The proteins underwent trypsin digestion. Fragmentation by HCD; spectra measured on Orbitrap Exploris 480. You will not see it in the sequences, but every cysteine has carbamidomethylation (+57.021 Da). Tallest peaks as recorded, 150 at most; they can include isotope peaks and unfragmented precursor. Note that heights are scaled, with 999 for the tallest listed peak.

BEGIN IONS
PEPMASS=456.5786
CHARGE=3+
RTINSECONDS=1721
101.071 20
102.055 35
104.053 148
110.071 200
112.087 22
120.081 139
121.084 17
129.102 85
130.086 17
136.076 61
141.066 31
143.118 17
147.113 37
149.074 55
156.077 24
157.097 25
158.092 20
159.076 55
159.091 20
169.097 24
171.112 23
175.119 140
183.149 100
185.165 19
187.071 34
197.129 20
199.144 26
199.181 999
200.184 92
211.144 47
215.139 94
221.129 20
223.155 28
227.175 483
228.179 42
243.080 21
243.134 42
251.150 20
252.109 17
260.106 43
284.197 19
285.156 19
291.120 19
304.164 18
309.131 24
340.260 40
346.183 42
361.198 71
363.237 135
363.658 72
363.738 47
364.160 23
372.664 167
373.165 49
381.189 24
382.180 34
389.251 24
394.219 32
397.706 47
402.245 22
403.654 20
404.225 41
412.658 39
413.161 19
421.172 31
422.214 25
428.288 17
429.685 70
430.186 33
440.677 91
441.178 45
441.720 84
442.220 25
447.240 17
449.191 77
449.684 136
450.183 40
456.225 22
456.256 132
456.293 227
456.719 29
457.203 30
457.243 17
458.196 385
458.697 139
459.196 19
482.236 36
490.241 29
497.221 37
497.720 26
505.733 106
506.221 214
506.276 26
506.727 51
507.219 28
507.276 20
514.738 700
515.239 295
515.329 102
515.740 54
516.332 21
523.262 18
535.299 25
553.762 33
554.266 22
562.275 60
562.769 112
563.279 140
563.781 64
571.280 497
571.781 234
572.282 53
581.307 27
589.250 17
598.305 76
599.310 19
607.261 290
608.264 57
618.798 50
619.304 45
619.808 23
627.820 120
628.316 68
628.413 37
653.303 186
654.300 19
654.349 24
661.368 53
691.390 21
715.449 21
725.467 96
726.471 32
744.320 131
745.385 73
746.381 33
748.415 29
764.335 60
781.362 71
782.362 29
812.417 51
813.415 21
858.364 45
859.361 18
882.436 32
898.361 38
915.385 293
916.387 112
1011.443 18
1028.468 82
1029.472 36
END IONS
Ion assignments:
- 175.119: y1 +R
- 346.183: y3 +GN
- 607.261: y5 +TC
- 744.320: y6 +H
- 372.664: y6++
- 858.364: y7 +N
- 429.685: y7++
- 915.385: y8 +G
- 458.196: y8++
- 1028.468: y9 +L
- 514.738: y9++
- 571.280: y10++ +I
- 381.189: y10+++
- 627.820: y11++ +L
- 227.175: b2 +LL
- 340.260: b3 +I
- 158.092: y1-NH3
- 589.250: y5-H2O
- 363.658: y6-H2O++
- 421.172: y7-NH3++
- 898.361: y8-NH3
- 449.191: y8-H2O++
- 449.684: y8-NH3++
- 1011.443: y9-NH3
- 505.733: y9-H2O++
- 562.275: y10-H2O++
- 562.769: y10-NH3++
- 199.181: a2
- 143.118: internal-LG-CO
- 171.112: internal-LG
- 252.109: internal-NH
- 284.197: internal-ILG
- 285.156: internal-LGN
- 309.131: internal-GNH
- 422.214: internal-LGNH
- 110.071: H immonium
- 112.087: R-NH3 immonium
- 200.184: a2 isotope
- 228.179: b2 isotope
- 364.160: y6-H2O++ isotope
- 373.165: y6++ isotope
- 430.186: y7++ isotope
- 450.183: y8-NH3++ isotope
- 458.697: y8++ isotope
- 459.196: y8++ 2nd isotope
- 515.239: y9++ isotope
- 515.740: y9++ 2nd isotope
- 571.781: y10++ isotope
- 572.282: y10++ 2nd isotope
- 608.264: y5 isotope
- 628.316: y11++ isotope
- 859.361: y7 isotope
- 916.387: y8 isotope
- 1029.472: y9 isotope
Peptide call: LLILGNHTCGNR
Assignment confidence: confident
Matched intensity: 60% | Bonds covered: 9 of 11 | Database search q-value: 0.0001 | Precursor neutral mass: 1366.714 Da